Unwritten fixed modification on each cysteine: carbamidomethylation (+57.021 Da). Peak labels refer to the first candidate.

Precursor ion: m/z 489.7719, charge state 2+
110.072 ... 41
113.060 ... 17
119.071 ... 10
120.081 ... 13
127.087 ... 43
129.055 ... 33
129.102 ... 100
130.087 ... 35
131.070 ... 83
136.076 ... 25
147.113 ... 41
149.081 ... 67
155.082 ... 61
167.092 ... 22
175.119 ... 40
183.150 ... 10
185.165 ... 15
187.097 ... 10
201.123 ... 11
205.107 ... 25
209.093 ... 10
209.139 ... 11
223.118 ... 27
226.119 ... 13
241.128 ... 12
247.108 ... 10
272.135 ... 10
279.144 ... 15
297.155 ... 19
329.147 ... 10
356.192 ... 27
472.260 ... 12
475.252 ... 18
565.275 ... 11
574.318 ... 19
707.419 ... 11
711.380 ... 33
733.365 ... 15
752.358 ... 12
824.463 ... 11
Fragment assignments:
110.072,immonium H
127.087,a(2)
129.102,y(1)-H2O
130.087,y(1)-NH3
147.113,y(1)
155.082,b(2)
329.147,internal VDN
356.192,y(6) 2+
475.252,y(4)
574.318,y(5)
711.380,y(6)
733.365,b(7)
824.463,y(7)
Likeliest peptide: GPIHVDNVK
Chance of being right: 99%
Modifications: none
Calculated monoisotopic mass: 977.5294 Da
Error: -0.2 ppm
Cleavages seen: 6 of 8
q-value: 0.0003
Source protein: Neurotrypsin (PRSS12, P56730)
Protein's organism: Homo sapiens
Order taken from the database: G1-P2, D6-N7

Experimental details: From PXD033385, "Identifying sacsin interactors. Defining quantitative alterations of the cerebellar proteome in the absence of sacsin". Species in the dataset: Homo sapiens and Mus musculus. The study asks what sacsin, the protein lost in the neurodegenerative ataxia ARSACS, does in neurons. Endogenous sacsin was immunoprecipitated from SH-SY5Y cells differentiated into neurons, with SACS knockout cells as the negative control, to find its interactors. Label-free proteomics compared cerebella of 5-month-old Sacs knockout and wild-type mice (3 each, each injected twice). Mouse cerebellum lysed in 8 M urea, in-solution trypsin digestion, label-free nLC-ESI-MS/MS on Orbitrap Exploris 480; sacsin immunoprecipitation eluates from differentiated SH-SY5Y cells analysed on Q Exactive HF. enzyme=trypsin. Spectra were acquired by HCD fragmentation.